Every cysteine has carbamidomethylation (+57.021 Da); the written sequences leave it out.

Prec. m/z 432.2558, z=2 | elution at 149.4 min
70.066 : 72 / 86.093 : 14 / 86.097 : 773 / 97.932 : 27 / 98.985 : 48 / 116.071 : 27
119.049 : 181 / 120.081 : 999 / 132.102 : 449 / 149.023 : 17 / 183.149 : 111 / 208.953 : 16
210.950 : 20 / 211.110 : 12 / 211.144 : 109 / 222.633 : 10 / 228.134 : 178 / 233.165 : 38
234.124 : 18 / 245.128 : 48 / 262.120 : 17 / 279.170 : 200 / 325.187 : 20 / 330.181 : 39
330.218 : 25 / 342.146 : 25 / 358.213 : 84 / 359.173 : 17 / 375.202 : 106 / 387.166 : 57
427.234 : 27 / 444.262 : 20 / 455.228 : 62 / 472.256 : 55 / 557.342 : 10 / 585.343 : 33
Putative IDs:
  [Carbamyl]-AIIPFFI (confidence 0.40)
  [Carbamyl]-AILPFFI (confidence 0.40)
Explained peaks, assuming the first: {"imm(F)": 120.081, "imm(L/I)": 86.097, "y1+": 132.102, "y2+": 279.170, "b2+": 228.134, "int(IP-CO)": 183.149, "int(IP)": 211.144, "int(IPF)": 358.213, "imm(P)": 70.066, "int(PF)": 245.128, "b5+": 585.343, "a5+": 557.342}

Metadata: Sampled organism(s): Nematostella vectensis. The peptides result from digestion with trypsin. Measured on Q Exactive (HCD).